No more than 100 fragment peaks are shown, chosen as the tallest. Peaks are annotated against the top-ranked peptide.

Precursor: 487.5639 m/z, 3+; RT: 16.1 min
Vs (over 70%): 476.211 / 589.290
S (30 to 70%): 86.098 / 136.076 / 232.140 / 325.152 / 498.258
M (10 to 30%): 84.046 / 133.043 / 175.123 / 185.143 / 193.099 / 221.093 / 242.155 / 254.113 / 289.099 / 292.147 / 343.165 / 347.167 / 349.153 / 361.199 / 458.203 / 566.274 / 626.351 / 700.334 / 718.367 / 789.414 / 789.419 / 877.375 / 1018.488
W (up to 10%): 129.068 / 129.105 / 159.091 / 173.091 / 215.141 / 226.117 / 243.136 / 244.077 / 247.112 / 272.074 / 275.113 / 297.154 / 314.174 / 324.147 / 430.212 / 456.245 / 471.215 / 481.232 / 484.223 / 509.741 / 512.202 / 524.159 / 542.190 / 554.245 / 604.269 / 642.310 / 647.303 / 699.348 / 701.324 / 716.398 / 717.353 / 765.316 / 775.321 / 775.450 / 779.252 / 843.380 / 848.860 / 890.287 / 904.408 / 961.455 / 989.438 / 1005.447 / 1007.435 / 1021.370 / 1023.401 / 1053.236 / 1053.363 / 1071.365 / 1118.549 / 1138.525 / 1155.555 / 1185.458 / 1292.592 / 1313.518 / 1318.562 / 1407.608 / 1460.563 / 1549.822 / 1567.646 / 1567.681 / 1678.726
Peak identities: y2 +GR at 232.140, y3 +D at 347.167, y4 +E at 476.211, y5 +L at 589.290, y6 +Q at 717.353, y7 +C[+57.0215] at 877.375, y8 +Q at 1005.447, b4 at 343.165, b5 +L at 456.245, y4-H2O at 458.203, y6-H2O at 699.348, y6-NH3 at 700.334, b3-H2O at 254.113, b4-H2O at 325.152, a2 at 173.091, internal-LE at 243.136, internal-QC[+57.0215] at 289.099, immonium L/I at 86.098, immonium C(cam) at 133.043
Rank 1: EAAALQC[+57.0215]QLEDGR (prob. 99%)
Modifications: carbamidomethylation on C7
Error: -1.8 ppm
Intensity explained: 45%
Backbone bonds with an ion: 8 of 12
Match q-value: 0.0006
Protein match: Filensin (BFSP1, Q06002)
Location: 216-228
Taxon: Bos taurus
Stretches of unproven order: E1-A4, G12-R13

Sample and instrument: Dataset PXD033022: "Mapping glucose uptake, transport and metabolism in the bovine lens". Sample from Bos taurus. Proteins were cut into peptides with trypsin. Instrument | TripleTOF 5600.